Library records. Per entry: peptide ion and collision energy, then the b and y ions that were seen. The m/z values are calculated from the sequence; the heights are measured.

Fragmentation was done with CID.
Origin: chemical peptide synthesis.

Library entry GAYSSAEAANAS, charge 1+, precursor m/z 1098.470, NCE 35
362.167 1 y4
433.204 1 y5
466.193 1 b5
537.230 2 b6
562.247 2 y6
633.284 2 y7
666.273 5 b7
720.316 2 y8
737.310 11 b8
807.348 4 y9
808.347 26 b9
922.390 17 b10
970.411 11 y10
993.427 100 b11
1041.448 1 y11

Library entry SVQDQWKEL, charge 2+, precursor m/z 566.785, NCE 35
187.108 5 b2
261.145 13 y2
315.166 12 b3
352.192 1 y5(2+)
389.239 24 y3
430.193 11 b4
436.717 10 b7(2+)
473.735 58 y7(2+)
501.238 100 b8(2+)
523.269 16 y8(2+)
558.252 74 b5
575.319 11 y4
703.377 8 y5
744.331 36 b6
818.404 18 y6
872.426 40 b7
946.463 26 y7
1001.469 33 b8

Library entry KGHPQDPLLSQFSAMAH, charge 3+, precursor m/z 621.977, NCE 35
186.124 1 b2
215.099 2 y4(2+)
227.114 4 y2
323.183 7 b3
332.150 3 y6(2+)
332.164 3 b6(2+)
358.154 9 y3
396.179 4 y7(2+)
420.235 3 b4
429.191 10 y4
437.233 13 b8(2+)
439.695 12 y8(2+)
493.775 41 b9(2+)
496.237 9 y9(2+)
516.224 26 y5
537.291 20 b10(2+)
548.294 22 b5
552.779 9 y10(2+)
601.305 50 y11(2+)
601.320 50 b11(2+)
663.292 54 y6
663.321 54 b6
674.854 32 b12(2+)
718.370 14 b13(2+)
753.889 6 b14(2+)
760.374 4 b7
771.375 16 y14(2+)
791.350 18 y7
839.904 38 y15(2+)
854.927 100 b16(2+)
868.415 20 y16(2+)
873.458 10 b8
878.383 26 y8
986.542 12 b9
991.467 7 y9
1073.574 5 b10
1104.551 1 y10
1201.603 1 y11
1201.632 1 b11

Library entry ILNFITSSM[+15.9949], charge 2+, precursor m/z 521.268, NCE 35
166.053 11 y1
227.175 2 b2
253.085 8 y2
340.117 31 y3
341.218 8 b3
441.165 100 y4
488.287 16 b4
554.249 13 y5
601.371 89 b5
701.317 3 y6
702.419 26 b6
789.451 4 b7
815.360 4 y7
876.483 15 b8
928.444 1 y8

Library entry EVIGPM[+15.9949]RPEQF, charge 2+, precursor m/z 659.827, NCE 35
229.118 7 b2
294.145 3 y2
342.202 6 b3
399.224 3 b4
400.210 1 b7(2+)
412.192 1 y6(2+)
423.187 1 y3
460.718 12 y7(2+)
489.229 68 y8(2+)
496.277 1 b5
520.240 15 y4
545.771 100 y9(2+)
577.287 28 b10(2+)
595.305 1 y10(2+)
643.312 2 b6
676.341 9 y5
799.413 8 b7
823.377 1 y6
896.466 1 b8
920.429 16 y7
977.451 50 y8
1025.508 4 b9
1090.535 4 y9
1153.567 1 b10
1189.603 1 y10

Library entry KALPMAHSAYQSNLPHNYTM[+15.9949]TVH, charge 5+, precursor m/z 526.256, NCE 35
156.077 4 y1
157.115 1 b3(2+)
200.139 1 b2
250.476 1 b7(3+)
252.118 2 y4(2+)
255.145 1 y2
271.162 1 b5(2+)
302.642 2 y5(2+)
303.165 2 b9(3+)
313.223 1 b3
340.152 1 y8(3+)
356.193 7 y3
357.520 2 b10(3+)
372.503 8 y9(3+)
375.210 2 b7(2+)
384.173 2 y6(2+)
400.206 38 b11(3+)
410.197 4 y10(3+)
410.276 4 b4
429.217 23 b12(3+)
441.195 5 y7(2+)
448.212 5 y11(3+)
454.245 13 b9(2+)
467.231 7 b13(3+)
477.222 10 y12(3+)
503.228 26 y4
504.926 49 b14(3+)
509.724 17 y8(2+)
535.776 32 b10(2+)
537.277 5 b15(3+)
541.317 2 b5
558.251 100 y9(2+)
599.805 36 b11(2+)
604.276 8 y5
612.354 3 b6
614.793 36 y10(2+)
620.977 7 b17(3+)
626.953 1 y16(3+)
643.322 7 b12(2+)
671.814 48 y11(2+)
672.639 16 y17(3+)
675.332 6 b18(3+)
696.318 2 y18(3+)
700.343 47 b13(2+)
715.330 50 y12(2+)
749.413 2 b7
756.885 5 b14(2+)
758.026 2 b20(3+)
767.339 3 y6
772.349 2 y20(3+)
779.359 3 y13(2+)
805.411 1 b15(2+)
810.044 1 y21(3+)
824.731 1 b22(3+)
836.445 1 b8
873.941 1 b16(2+)
881.382 1 y7
896.410 1 y15(2+)
907.482 1 b9
1008.455 1 y17(2+)
1012.494 1 b18(2+)
1018.441 1 y8
1070.545 1 b10
1115.494 1 y9
1198.604 1 b11
1228.578 1 y10

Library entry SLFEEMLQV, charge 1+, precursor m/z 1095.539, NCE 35
348.192 1 b3
477.234 2 b4
490.269 4 y4
606.277 6 b5
619.312 1 y5
737.317 42 b6
748.355 3 y6
850.401 100 b7
895.423 4 y7
978.460 96 b8